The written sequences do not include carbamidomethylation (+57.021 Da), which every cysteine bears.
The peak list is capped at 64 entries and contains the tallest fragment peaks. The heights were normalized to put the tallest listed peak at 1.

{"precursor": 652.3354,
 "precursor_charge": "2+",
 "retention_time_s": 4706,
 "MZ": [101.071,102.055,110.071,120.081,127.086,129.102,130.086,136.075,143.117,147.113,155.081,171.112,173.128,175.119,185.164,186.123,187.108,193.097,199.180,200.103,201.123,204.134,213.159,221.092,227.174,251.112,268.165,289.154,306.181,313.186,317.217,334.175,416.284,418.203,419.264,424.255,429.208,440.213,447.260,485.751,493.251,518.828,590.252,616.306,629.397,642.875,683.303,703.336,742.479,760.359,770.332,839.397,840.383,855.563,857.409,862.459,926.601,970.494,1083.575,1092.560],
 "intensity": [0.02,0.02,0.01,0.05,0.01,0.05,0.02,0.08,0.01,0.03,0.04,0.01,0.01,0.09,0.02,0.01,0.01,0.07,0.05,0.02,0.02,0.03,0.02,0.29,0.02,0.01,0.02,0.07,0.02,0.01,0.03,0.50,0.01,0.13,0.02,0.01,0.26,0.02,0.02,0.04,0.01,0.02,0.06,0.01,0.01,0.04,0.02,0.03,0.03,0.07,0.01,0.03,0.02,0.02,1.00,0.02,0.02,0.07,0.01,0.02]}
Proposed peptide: GYIIPGLGDAGDR, very high
Elemental formula: C57H90N16O19
Calculated monoisotopic mass: 1302.6568 Da
Explained intensity: 81%
Bonds covered: 8 of 12
Order not fixed by the main ion series: G1-Y2, G8-D9, A10-D12
What each peak is: 857.409 = y9 | 334.175 = b3 | 221.092 = b2 | 429.208 = y9++ | 418.203 = y4 | 175.119 = y1 | 136.075 = imm(Y) | 193.097 = a2 | 760.359 = y8 | 970.494 = y10 | 590.252 = y6 | 199.180 = int II-CO | 155.081 = int PG | 485.751 = y10++ | 703.336 = y7 | 839.397 = y9-H2O | 447.260 = b4 | 840.383 = y9-NH3 | 227.174 = int II | 440.213 = int PGLGD | 419.264 = a4 | 306.181 = a3 | 268.165 = int IPG | 143.117 = int GL-CO | 1083.575 = y11 | 127.086 = int PG-CO | 171.112 = int GL

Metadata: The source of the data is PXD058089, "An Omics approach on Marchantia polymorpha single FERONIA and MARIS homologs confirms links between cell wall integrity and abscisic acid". The origin of the sample is Marchantia polymorpha. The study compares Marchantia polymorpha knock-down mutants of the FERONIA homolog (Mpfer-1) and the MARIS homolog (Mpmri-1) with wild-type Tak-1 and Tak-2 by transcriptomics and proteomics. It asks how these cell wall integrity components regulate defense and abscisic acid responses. Sample conditions: run type: fraction series; material: thallus with rhizoids; pooled conditions: Tak-1, Tak-2, Mpfer-1, Mpmri-1; extract: strong cation exchange fractionation; fraction: SCX fraction 7. The proteins were cleaved with trypsin. Recorded with HCD fragmentation (instrument: Q Exactive Plus).